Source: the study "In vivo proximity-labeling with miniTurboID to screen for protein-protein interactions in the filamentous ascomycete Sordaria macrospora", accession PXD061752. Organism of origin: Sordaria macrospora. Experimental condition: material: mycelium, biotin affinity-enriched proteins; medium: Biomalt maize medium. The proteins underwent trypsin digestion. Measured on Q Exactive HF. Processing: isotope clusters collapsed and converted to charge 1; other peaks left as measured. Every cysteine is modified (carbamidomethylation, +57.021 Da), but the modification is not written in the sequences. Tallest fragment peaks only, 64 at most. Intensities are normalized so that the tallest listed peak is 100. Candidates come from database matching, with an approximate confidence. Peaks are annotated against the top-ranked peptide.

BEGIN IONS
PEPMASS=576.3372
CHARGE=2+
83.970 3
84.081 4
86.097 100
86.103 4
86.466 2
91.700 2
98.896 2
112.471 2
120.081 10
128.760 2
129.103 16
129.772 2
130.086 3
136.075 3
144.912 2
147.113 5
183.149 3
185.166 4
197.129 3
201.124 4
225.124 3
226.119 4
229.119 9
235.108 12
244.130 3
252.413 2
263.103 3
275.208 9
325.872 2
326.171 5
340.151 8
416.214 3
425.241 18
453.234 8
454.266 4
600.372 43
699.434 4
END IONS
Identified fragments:
* 147.113 = y1
* 275.208 = y2
* 600.372 = y5
* 699.434 = y6
* 225.124 = b2
* 340.151 = b3
* 453.234 = b4
* 129.103 = y1-H2O
* 130.086 = y1-NH3
* 197.129 = a2
* 425.241 = a4
* 201.124 = LD-CO internal
* 229.119 = LD internal
* 244.130 = DK internal
* 326.171 = PLD internal
* 454.266 = PLDK internal
* 84.081 = imm(K-NH3)
* 86.097 = imm(L/I)
Match: [Gln->pyro-Glu]-QLDLVPLDKK
ID confidence: very high
Alternatives: n/a
PTMs: cyclisation to pyroglutamate on the N-terminus | Mass error: +0.1 ppm | Taxon: Sordaria macrospora | Stretches of unproven order: Q1-L2, P6-D8